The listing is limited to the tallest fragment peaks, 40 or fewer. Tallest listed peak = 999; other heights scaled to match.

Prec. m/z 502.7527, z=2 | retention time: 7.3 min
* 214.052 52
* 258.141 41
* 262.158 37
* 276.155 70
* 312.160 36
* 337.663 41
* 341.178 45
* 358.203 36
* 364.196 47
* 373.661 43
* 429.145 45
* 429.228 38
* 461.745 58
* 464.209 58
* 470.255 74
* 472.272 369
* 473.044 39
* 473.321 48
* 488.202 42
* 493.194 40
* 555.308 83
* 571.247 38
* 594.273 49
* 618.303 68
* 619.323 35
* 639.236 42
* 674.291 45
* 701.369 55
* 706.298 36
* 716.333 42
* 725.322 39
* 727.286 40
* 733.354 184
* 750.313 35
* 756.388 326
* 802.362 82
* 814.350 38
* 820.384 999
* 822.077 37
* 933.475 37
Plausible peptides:
  ALSNM[+15.9949]PVEK	99%
Modifications: oxidation on M5 | Theoretical neutral mass: 1003.5008 Da | Explained intensity: 62% | Backbone bonds with an ion: 6 of 8 | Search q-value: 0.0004 | Species: Bos taurus | Neutral mass: 1003.491 Da | Stretches of unproven order: P6-V7, E8-K9
Assigned peaks: 258.141 (y2-H2O); 276.155 (y2); 358.203 (y3-NH3); 472.272 (y4); 619.323 (y5); 716.333 (y6-NH3); 733.354 (y6); 756.388 (y7-CH4SO); 802.362 (y7-H2O); 820.384 (y7); 933.475 (y8)

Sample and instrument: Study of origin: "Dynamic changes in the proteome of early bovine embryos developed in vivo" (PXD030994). Organism of origin: Bos taurus. The study follows proteome changes across preimplantation development of bovine embryos produced in vivo in superovulated, inseminated donor cows. Pools of embryos at successive stages (8-12 cell, morula, compact morula, blastocyst in these runs) were compared by label-free spectral counting, with pairwise comparisons between consecutive stages. Experimental condition: strain: Holstein (donor dams); material: pooled embryos; setting: developed in vivo; time: blastocyst. The protease here was trypsin. MS used: timsTOF Pro.